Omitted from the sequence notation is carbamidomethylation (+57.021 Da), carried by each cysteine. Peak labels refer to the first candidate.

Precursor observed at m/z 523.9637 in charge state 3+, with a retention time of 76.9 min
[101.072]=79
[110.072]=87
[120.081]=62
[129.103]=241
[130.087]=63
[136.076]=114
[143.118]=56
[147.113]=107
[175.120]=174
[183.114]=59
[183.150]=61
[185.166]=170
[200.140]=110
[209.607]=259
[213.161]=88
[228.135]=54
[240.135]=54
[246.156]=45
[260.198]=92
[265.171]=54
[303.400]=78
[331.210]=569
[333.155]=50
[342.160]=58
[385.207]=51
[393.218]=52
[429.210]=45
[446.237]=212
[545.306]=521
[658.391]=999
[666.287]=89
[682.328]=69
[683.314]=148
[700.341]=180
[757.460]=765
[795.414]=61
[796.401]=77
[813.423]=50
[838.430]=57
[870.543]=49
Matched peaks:
175.120	y1
331.210	y3
446.237	y4
545.306	y5
658.391	y6
757.460	y7
870.543	y8
700.341	b6
813.423	b7
429.210	y4-NH3
240.135	b2-NH3
682.328	b6-H2O
683.314	b6-NH3
342.160	b6-NH3^2
795.414	b7-H2O
796.401	b7-NH3
101.072	a1
185.166	internal IV-CO
200.140	internal NI-CO
213.161	internal IV
228.135	internal NI
385.207	internal LVDG
Suggested sequence: QKNSQNIVLVDGVR (99%)
Mods: none | Monoisotopic mass: 1568.8635 Da | Intensity explained: 74% | Backbone bonds with an ion: 7 of 13 | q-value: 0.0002 | Protein match: acetyl-CoA C-acyltransferase (Mtpbeta, O77466) | Protein positions: 38-51 | Species: Drosophila melanogaster | Order not fixed by the main ion series: Q1-N6, G12-V13

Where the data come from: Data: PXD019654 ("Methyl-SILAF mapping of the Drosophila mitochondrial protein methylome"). Species of origin: Drosophila melanogaster. Proteins were digested with trypsin. Ion dissociation was performed by HCD.